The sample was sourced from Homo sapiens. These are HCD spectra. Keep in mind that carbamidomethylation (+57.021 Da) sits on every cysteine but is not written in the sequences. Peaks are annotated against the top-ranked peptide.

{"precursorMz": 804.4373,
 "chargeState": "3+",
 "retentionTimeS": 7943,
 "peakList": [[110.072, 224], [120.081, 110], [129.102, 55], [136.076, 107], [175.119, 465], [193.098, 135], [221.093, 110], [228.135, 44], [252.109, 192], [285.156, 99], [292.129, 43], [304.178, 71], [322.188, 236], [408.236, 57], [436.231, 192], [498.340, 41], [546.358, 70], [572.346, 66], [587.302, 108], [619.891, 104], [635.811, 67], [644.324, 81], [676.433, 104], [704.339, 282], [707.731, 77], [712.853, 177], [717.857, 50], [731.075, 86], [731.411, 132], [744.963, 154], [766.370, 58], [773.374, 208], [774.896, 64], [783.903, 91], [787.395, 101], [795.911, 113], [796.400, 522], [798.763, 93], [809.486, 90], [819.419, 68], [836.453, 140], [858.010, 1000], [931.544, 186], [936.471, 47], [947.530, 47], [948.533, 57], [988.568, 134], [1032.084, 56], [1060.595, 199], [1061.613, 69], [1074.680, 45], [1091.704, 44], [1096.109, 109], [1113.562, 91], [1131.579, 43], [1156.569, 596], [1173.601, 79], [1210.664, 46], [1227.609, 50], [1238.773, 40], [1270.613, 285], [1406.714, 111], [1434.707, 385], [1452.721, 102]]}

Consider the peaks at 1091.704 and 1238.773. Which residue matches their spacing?
Subtraction gives 147.069, which matches the residue mass of phenylalanine (F) (147.068).

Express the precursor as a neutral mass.
The m/z less the proton mass (1.00728), all multiplied by 3, is 2410.290 Da.

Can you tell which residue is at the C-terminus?
Arginine, symbol R.

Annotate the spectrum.
175.119 (y1 +R) | 498.340 (y4 +PII) | 1091.704 (y10) | 546.358 (y10++) | 1238.773 (y11 +F) | 619.891 (y11++) | 676.433 (y12++ +I) | 744.963 (y13++ +H) | 809.486 (y14++ +E) | 858.010 (y15++ +P) | 931.544 (y16++ +F) | 988.568 (y17++ +N) | 1032.084 (y18++ +S) | 1060.595 (y19++ +G) | 1096.109 (y20++ +A) | 731.075 (y20+++) | 221.093 (b2 +GY) | 292.129 (b3 +A) | 1074.680 (y10-NH3) | 193.098 (a2) | 798.763 (prec-NH3+++) | 110.072 (H immonium) | 120.081 (F immonium) | 136.076 (Y immonium) | 731.411 (y20+++ iso1)

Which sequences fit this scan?
1. GYAGSNFPEHIFPALVGRPIIR [0.99]